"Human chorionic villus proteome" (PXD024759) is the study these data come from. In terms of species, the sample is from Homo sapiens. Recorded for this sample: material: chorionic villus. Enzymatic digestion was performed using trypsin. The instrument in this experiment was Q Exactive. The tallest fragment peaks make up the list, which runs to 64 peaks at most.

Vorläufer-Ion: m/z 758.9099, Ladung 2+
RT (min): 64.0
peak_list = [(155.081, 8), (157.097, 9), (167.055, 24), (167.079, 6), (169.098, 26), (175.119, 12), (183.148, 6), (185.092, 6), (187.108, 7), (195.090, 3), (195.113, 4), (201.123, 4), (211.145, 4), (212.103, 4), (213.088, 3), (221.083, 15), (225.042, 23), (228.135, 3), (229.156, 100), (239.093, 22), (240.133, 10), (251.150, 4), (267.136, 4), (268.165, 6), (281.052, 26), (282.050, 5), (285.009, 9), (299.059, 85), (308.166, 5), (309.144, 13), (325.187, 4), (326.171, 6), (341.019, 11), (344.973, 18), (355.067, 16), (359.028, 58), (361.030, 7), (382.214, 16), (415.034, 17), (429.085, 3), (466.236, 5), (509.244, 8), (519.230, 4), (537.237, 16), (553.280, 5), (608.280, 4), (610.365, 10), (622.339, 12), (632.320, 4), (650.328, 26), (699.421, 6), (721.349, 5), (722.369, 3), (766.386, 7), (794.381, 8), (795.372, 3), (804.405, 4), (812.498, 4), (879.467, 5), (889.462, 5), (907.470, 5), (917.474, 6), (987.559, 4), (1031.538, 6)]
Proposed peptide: VSAPSGTGHLPGLNPL
Confidence: 90%
Lower-ranked matches: -
Modifications: none
Chemical formula: C67H109N19O21
Theoretical neutral mass: 1515.8045 Da
Error: +0.5 ppm
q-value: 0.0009
Taxon: Homo sapiens
Observed mass: 1515.805 Da
Labelled peaks:
169.098 → b2-H2O
187.108 → b2
211.145 → y2-H2O
229.156 → y2
240.133 → b3-H2O
268.165 → int. LPG
325.187 → y3-H2O
326.171 → y3-NH3
382.214 → int. PGLN
610.365 → y6
766.386 → a9
794.381 → b9
879.467 → a10
889.462 → b10-H2O
907.470 → b10